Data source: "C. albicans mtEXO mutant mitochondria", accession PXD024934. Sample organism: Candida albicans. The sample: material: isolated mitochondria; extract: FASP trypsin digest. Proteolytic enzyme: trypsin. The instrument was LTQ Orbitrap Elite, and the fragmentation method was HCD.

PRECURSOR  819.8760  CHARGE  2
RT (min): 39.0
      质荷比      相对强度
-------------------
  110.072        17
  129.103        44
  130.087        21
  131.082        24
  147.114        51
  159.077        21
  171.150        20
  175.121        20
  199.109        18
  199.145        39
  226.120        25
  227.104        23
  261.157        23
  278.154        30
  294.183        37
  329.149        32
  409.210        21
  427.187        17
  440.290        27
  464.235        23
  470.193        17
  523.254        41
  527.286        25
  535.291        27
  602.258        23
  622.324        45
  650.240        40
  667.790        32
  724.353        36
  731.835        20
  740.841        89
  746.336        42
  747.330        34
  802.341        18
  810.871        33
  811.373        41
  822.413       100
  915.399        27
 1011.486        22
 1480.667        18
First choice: GTPEQDHKPYWMK, carrying a sodium ion in place of a proton (+21.982 Da) at an undetermined site (90%)
Protein match: Cytochrome c oxidase subunit 4, mitochondrial (COX4, Q5ALV5)
Residues: 116-128
Marked peaks: 110.072 immonium H, 129.103 y1-H2O, 130.087 y1-NH3, 131.082 a2, 147.114 y1, 159.077 b2, 278.154 y2, 464.235 y3, 650.240 b6, 724.353 y5, 731.835 y11-H2O++, 740.841 y11++, 810.871 parent-H2O++, 811.373 parent-H2O++ M+1, 915.399 b8, 1480.667 y11